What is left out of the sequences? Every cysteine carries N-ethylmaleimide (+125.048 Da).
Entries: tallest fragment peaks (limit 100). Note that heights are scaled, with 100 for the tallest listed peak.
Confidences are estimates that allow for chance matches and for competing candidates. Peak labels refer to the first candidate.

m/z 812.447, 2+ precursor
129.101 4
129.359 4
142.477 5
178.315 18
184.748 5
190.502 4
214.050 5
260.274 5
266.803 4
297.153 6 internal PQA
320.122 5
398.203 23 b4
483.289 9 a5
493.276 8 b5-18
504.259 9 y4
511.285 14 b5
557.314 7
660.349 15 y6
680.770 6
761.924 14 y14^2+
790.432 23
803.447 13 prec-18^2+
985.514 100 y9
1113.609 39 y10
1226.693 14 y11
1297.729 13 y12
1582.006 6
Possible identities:
1) TPQAIKPVEGVPMTR: 99%
Mods: none; Molecular formula: C71H122N20O21S; Calculated mass: 1622.8814 Da; Bonds covered: 7 of 14; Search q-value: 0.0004; Order not shown by the fragments: P2-Q3, P7-E9, G10-V11, P12-R15

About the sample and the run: Organisms in this study: Yarrowia lipolytica and Rhodotorula toruloides. Sample conditions: strain: IFO0880; material: cells; method: label-free data-dependent acquisition, Orbitrap Fusion Lumos. Peptides were generated by digestion with trypsin. Precursor fragmentation: HCD.